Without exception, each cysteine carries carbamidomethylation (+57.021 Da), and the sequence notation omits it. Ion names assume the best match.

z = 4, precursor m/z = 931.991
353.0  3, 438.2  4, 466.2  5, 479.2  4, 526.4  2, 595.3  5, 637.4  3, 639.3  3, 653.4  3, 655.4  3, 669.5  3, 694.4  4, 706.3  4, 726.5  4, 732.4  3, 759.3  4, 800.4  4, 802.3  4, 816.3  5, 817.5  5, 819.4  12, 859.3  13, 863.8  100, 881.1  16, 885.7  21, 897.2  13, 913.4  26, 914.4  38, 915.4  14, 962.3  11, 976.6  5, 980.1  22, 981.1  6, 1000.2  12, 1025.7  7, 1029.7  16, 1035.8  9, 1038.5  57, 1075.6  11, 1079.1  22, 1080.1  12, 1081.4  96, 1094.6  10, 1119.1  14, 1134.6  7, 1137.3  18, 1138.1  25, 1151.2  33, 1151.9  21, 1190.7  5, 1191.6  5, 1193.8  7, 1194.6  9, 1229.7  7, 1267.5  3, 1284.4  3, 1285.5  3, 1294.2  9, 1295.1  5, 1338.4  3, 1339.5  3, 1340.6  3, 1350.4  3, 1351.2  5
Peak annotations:
- 637.4: y(10)++
- 694.4: y(11)++ +N
- 980.1: y(16)++
- 1029.7: y(17)++ +V
- 1138.1: y(19)++ +SE
- 1194.6: y(20)++ +L
- 1229.7: y(21)++ +A
- 1294.2: y(22)++ +E
- 962.3: y(25)+++ +ALL
- 1000.2: y(26)+++ +L
- 1038.5: y(27)+++ +D
- 1081.4: y(28)+++ +E
- 1119.1: y(29)+++ +L
- 1151.2: y(30)+++ +P
- 1025.7: b(10)+
- 1267.5: b(12)+ +LE
- 466.2: b(5)-H2O+
- 595.3: b(6)-H2O+
Possible identities:
* EGSPLEDLALLEALSEVVQNTENLK(+8.01)DEVYHILK(+8.01) 0.99
Modified residues: a heavy SILAC label on K25 and a heavy SILAC label on K33 | Elemental formula: C152[13C]12H266N36[15N]4O57 | Intensity explained: 41% | Cleavages seen: 15 of 32 | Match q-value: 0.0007 | Protein match: Elongator complex protein 1 (ELP1, O95163) | Protein positions: 1209-1241 | Precursor neutral mass: 3723.935 Da | Order not shown by the fragments: E1-S3, A9-L10, S15-E16, V18-E22, L24-K33

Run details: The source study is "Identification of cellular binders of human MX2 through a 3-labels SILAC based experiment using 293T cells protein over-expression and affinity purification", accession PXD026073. Origin (species): Homo sapiens. The study searches for cellular proteins that bind the interferon-induced antiviral protein MX2 in human 293T cells. Tagged MX2, MX1, the MX2 R11-13A mutant, GFP or GFP fused to the MX2 amino-terminal domain, or empty vector were over-expressed in cells labelled by 3-plex SILAC, affinity purified, pooled and compared by binding protein ratios. Sample details: strain: 293T; material: cell lysate; extract: streptavidin affinity purification. Digestion was done with trypsin. The experiment used LTQ Orbitrap Velos as its mass spectrometer. Low-resolution MS/MS; allow 0.5 m/z on fragment masses.